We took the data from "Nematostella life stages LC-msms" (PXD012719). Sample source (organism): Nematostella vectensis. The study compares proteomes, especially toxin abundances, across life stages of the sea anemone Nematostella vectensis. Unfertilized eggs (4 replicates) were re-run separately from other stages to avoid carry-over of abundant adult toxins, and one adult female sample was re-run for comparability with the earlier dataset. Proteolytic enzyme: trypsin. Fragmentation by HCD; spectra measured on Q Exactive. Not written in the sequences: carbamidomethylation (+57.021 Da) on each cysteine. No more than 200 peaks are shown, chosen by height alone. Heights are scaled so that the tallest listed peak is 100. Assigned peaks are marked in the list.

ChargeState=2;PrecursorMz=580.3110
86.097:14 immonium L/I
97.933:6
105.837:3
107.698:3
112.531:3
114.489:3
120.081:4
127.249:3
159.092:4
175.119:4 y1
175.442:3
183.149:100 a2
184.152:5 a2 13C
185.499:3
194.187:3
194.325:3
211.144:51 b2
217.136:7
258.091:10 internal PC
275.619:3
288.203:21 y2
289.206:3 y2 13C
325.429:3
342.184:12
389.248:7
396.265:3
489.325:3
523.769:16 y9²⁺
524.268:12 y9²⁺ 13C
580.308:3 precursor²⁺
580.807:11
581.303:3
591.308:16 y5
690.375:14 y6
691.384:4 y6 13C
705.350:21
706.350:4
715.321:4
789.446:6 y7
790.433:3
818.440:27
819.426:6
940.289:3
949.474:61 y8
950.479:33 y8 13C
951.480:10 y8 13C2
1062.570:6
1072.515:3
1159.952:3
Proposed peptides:
1. LPCVVSTDLR	0.99
Backbone bonds with an ion: 7 of 9
Neutral mass: 1158.607 Da
Order not shown by the fragments: S6-D8
Probably co-isolated: PIMLNSDLTR (2+, m/z 580.31): 342.18: b3; 389.25: y3; 705.35: y6; 818.44: y7